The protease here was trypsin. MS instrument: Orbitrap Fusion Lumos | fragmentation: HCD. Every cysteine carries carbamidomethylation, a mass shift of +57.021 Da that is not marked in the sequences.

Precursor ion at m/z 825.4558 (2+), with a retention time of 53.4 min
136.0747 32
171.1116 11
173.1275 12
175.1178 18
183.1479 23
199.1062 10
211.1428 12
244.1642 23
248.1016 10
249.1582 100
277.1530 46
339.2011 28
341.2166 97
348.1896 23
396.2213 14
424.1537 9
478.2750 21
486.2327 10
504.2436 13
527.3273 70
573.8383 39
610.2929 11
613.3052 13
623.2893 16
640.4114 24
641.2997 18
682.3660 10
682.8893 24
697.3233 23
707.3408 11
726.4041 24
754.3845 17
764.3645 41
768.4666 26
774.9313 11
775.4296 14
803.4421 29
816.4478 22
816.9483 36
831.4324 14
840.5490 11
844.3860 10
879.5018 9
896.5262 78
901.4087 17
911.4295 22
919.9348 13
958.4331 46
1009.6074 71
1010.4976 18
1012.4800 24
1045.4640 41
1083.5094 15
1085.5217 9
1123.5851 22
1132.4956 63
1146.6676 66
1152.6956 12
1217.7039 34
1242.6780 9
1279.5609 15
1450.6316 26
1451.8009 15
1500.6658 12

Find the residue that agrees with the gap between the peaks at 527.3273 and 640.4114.
Gap of 113.0841 observed, consistent with residue mass 113.0841 for leucine or isoleucine (L/I).

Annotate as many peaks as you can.
171.1116 is a2; 175.1178 is y1; 183.1479 is int(IP-CO); 199.1062 is b2; 211.1428 is int(IP); 339.2011 is int(QIP); 486.2327 is b5-H2O; 504.2436 is b5; 527.3273 is y5; 573.8383 is y10++; 613.3052 is a6; 623.2893 is b6-H2O; 640.4114 is y6; 641.2997 is b6; 682.8893 is y12++; 726.4041 is y13++; 754.3845 is b7; 768.4666 is y7; 774.9313 is y14++; 775.4296 is y14++ isotope; 816.4478 is prec-H2O++; 816.9483 is prec-NH3++; 879.5018 is y8-NH3; 896.5262 is y8; 1009.6074 is y9; 1010.4976 is b9; 1123.5851 is b10; 1146.6676 is y10; 1217.7039 is y11; 1451.8009 is y13

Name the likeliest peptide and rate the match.
* TPSFAHLQQIPAAIR [99%]

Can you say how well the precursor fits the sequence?
The deviation from the calculated m/z of 825.4597 is -4.8 ppm.

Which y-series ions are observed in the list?
y1, y5, y6, y7, y8, y9, y10, y11, y12, y13 and y14.